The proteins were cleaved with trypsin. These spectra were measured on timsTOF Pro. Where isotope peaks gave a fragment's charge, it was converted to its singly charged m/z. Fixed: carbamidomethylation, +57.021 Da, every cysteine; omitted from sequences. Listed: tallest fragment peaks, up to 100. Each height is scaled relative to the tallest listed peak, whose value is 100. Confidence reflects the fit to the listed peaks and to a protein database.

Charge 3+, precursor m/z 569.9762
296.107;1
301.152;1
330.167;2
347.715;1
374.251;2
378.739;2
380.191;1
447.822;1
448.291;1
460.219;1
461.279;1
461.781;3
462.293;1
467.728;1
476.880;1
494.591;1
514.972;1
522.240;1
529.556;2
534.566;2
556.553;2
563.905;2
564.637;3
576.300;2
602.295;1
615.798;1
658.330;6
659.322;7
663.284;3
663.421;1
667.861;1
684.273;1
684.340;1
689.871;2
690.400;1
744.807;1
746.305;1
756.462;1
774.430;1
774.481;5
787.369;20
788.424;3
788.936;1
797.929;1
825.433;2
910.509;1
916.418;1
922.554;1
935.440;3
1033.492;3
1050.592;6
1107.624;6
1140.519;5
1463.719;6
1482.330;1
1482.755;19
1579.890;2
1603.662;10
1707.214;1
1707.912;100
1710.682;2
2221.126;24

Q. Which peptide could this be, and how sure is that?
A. LLPHK(+86.04)VFEGNRPTN, 0.90

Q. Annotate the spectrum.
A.
301.152 y5(2+)
658.330 y6 +G
787.369 y7 +E
467.728 y8(2+) +F
1033.492 y9 +V
797.929 y13(2+)
461.279 b4
774.481 b6 +K(+86.04)V
1050.592 b8 +FE
1107.624 b9 +G
788.424 b13(2+)
916.418 y8-H2O
615.798 y10-NH3(2+)
684.340 y11-NH3(2+)
1463.719 y12-H2O
756.462 b6-H2O
378.739 b6-H2O(2+)
1707.912 prec

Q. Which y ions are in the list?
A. y5, y6, y7, y8, y9 and y13.